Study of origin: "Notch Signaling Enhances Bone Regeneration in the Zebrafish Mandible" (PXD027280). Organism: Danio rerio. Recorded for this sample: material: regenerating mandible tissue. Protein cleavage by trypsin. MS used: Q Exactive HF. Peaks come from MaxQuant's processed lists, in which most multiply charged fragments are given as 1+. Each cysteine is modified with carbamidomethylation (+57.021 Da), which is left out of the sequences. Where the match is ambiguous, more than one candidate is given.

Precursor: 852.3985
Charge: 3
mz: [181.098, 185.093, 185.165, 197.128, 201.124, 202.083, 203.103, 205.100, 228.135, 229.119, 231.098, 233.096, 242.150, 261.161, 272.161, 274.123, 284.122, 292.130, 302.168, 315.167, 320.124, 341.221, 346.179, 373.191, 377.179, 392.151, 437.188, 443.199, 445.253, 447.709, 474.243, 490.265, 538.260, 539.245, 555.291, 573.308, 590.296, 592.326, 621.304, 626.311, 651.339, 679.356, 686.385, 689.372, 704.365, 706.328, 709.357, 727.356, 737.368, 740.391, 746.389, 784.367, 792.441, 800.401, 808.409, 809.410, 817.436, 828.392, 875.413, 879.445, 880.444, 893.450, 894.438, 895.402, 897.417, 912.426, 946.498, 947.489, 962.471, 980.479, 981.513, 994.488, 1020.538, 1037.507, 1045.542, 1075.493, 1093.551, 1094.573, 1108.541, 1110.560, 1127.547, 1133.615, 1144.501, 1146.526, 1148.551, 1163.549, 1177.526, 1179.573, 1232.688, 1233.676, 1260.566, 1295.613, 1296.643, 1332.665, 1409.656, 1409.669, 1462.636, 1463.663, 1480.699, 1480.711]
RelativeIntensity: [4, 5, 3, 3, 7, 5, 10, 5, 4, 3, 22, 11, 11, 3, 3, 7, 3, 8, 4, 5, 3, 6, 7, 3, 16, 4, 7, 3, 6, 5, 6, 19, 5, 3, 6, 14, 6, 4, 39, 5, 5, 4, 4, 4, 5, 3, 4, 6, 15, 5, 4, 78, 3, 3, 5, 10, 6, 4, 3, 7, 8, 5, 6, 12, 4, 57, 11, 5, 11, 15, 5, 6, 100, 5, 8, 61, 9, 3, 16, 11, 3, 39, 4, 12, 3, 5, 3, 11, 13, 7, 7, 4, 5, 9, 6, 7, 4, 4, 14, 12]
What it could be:
1. TEAPPHIFSISDNAYQYMLSDR: 0.99
Modified residues: none; Chemical formula: C113H167N29O37S; Mass error: -2.4 ppm; Intensity explained: 45%; Measured neutral mass: 2554.174 Da
What each peak is: 201.124 = internal SI, 203.103 = a2+, 231.098 = b2+, 261.161 = internal IF, 284.122 = b3-H2O+, 292.130 = internal YQ, 377.179 = y3+, 445.253 = internal PPHI, 447.709 = y7-H2O++, 490.265 = y4+, 592.326 = internal PPHIF, 621.304 = y5+, 679.356 = internal PPHIFS, 746.389 = b7+, 784.367 = y6+, 893.450 = b8+, 895.402 = y7-NH3+, 912.426 = y7+, 962.471 = b9-H2O+, 980.479 = b9+, 1075.493 = y8+, 1093.551 = b10+, 1127.547 = y19++, 1146.526 = y9+, 1260.566 = y10+, 1295.613 = b12+, 1409.669 = b13+, 1462.636 = y12+, 1463.663 = b14-NH3+, 1480.711 = b14+